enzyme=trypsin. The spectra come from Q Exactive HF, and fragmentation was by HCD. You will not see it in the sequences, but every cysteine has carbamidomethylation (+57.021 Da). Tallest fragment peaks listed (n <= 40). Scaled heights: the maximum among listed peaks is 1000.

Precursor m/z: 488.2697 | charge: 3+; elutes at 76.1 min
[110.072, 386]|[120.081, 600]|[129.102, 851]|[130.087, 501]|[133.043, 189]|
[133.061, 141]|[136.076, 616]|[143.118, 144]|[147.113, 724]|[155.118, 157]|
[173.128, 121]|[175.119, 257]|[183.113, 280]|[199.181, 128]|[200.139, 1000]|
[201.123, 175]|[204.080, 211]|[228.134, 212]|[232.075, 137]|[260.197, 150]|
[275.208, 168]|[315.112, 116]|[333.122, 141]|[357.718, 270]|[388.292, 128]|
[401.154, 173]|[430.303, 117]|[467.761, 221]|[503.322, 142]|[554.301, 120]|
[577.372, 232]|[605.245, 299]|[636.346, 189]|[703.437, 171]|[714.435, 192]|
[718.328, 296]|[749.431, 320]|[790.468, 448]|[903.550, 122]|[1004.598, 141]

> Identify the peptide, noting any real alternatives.
NLCATLSSLDIKK (confident)

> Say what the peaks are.
  129.102 y1-H2O
  130.087 y1-NH3
  133.043 imm(C(cam))
  147.113 y1
  200.139 a2
  228.134 b2
  275.208 y2
  315.112 CAT-H2O internal
  333.122 CAT internal
  388.292 y3
  503.322 y4
  703.437 y6
  790.468 y7
  903.550 y8
  1004.598 y9

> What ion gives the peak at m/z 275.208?
Ion: y2. m/z: 275.208. Corresponds to the last 2 residues (KK), charge 1+.

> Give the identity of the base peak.
That peak, m/z 200.139, is a2: the first 2 residues (NL), charge 1+, minus CO.

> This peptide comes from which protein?
EIF3j (GEV33_010329, A0A8J6HE67), residues 165 to 177.